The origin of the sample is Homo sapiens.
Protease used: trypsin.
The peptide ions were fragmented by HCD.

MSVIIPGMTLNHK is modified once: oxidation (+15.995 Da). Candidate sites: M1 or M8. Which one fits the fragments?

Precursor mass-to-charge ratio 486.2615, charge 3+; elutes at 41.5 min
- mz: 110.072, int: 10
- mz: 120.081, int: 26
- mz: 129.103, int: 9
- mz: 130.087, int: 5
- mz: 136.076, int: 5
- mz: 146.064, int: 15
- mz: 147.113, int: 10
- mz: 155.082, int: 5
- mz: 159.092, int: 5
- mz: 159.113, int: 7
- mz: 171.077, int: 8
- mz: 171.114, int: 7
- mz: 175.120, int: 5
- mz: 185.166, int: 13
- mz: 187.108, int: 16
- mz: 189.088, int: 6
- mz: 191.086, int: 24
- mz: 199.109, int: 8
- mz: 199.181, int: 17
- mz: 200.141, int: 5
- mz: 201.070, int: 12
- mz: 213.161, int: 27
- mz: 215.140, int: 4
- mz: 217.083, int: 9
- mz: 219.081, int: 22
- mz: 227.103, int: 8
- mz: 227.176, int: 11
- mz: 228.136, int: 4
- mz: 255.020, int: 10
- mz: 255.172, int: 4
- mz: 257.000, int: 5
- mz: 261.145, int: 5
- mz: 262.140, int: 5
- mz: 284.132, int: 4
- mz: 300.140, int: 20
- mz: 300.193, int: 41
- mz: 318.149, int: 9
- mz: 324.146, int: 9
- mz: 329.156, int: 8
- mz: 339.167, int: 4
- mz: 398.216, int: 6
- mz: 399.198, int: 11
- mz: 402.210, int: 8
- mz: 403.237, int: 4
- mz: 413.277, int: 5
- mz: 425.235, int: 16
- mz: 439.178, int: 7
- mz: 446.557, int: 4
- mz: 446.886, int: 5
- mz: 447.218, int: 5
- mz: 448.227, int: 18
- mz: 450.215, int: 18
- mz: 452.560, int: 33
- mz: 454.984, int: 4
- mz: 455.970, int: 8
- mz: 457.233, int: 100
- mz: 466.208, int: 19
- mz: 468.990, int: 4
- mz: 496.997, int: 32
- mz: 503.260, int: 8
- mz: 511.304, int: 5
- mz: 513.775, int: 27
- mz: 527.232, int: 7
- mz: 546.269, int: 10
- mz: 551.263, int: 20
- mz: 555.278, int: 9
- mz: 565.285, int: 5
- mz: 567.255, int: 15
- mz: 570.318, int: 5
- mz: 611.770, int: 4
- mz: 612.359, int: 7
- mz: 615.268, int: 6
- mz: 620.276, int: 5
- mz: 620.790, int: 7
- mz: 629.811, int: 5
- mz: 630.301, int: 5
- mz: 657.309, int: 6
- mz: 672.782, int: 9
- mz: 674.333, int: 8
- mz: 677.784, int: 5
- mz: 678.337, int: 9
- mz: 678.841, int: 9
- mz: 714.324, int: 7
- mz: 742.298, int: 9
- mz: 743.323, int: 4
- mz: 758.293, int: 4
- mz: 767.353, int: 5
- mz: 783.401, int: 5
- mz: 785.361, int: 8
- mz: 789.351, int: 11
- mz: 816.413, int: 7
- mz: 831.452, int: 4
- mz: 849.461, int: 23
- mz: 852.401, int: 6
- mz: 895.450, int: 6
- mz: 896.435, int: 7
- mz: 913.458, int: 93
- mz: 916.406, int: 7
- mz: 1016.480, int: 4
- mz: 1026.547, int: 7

M8 is the site: MSVIIPGM[Oxidation]TLNHK. What is seen for y8++ at 457.233, y9++ at 513.775 and y8 at 913.458 fits M8 and does not fit M1.

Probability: 99%
Peak assignments:
mz,ion
110.07,imm. H
129.10,y1-H2O
130.09,y1-NH3
147.11,y1
191.09,a2
201.07,b2-H2O
219.08,b2
300.14,b3-H2O
300.19,int(SVI)
318.15,b3
398.22,y3
413.28,int(SVII)
425.24,y8-CH4SO++
448.23,y8-H2O++
457.23,y8++
511.30,y4
513.78,y9++
570.32,y10++
816.41,y7
849.46,y8-CH4SO
895.45,y8-H2O
896.44,y8-NH3
913.46,y8
1026.55,y9